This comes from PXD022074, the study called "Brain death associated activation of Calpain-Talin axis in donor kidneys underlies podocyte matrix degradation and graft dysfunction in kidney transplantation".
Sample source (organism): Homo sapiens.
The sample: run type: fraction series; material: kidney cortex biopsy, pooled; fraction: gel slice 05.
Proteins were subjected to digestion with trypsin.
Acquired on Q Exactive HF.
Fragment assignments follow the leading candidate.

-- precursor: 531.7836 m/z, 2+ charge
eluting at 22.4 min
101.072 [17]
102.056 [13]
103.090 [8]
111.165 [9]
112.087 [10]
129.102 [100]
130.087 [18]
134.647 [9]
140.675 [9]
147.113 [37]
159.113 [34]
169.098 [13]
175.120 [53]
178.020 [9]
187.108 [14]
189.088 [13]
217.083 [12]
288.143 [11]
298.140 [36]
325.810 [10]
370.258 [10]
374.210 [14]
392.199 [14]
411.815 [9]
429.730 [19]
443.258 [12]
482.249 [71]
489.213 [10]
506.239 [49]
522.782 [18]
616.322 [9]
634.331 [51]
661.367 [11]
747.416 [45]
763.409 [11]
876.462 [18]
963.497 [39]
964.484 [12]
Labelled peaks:
y1 +K	147.11
y3 +NM	392.20
y4 +N	506.24
y5 +K	634.33
y6 +L	747.42
y6++	374.21
y7 +E	876.46
y8 +S	963.50
y8++	482.25
b2 +VS	187.11
y1-H2O	129.10
y1-NH3	130.09
y4-NH3	489.21
y7-H2O++	429.73
b2-H2O	169.10
b3-H2O	298.14
a2	159.11
p-H2O++	522.78
int SE-CO	189.09
int SE	217.08
imm. E	102.06
Call: VSELKNNMK, probability 0.99
Modified residues: none
Elemental formula: C44H79N13O15S
Monoisotopic mass: 1061.5539 Da
Precursor mass error: -1.2 ppm
Matched intensity: 74%
Backbone bonds with an ion: 7 of 8
Protein's organism: Homo sapiens
Observed mass: 1061.553 Da